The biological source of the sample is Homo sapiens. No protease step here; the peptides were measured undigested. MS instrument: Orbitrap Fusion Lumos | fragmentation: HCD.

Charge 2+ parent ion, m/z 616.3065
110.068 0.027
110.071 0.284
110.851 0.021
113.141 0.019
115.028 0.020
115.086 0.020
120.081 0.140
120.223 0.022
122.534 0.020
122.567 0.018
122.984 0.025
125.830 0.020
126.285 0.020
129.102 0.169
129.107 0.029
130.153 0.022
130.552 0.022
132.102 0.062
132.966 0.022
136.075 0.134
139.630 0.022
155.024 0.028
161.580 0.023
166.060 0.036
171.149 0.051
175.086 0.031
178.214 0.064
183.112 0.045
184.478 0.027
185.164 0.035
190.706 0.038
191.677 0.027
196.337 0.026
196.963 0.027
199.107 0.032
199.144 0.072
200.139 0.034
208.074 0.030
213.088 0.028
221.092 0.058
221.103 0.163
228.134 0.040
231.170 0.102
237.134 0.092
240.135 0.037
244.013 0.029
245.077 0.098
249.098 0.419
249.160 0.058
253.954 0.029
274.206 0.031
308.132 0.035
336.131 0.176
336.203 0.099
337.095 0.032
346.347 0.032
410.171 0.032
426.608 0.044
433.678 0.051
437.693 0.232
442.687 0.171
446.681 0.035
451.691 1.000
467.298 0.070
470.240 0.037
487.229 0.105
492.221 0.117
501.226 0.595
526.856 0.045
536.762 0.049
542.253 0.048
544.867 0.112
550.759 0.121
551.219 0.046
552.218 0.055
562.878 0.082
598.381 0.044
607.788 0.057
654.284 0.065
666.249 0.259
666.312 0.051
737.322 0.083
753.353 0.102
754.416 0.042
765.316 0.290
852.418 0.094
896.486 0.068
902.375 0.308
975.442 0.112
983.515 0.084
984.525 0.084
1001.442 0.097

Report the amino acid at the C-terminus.
L/I, that is, leucine or isoleucine.

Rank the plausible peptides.
[-17.0265]-QHSSQDVHVVL 99%

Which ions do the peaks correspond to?
132.102 y1; 231.170 y2; 467.298 y4; 896.486 y8; 983.515 y9; 249.098 b2; 336.131 b3; 551.219 b5; 666.249 b6; 765.316 b7; 902.375 b8; 451.691 b8 2+; 1001.442 b9; 501.226 b9 2+; 550.759 b10 2+; 442.687 b8-H2O 2+; 492.221 b9-H2O 2+; 221.103 a2; 308.132 a3; 737.322 a7; 607.788 precursor-NH3 2+; 171.149 internal-VV-CO; 199.144 internal-VV; 237.134 internal-VH; 336.203 internal-VHV; 110.071 immonium H; 984.525 y9 iso1

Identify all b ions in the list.
b2, b3, b5, b6, b7, b8, b9 and b10.

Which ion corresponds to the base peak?
m/z 451.691 is labelled b8 2+, which refers to the first 8 residues (QHSSQDVH), charge 2+.

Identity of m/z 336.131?
At m/z 336.131 the ion is b3, which denotes the first 3 residues (QHS), charge 1+.

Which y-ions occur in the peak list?
y1, y2, y4, y8 and y9.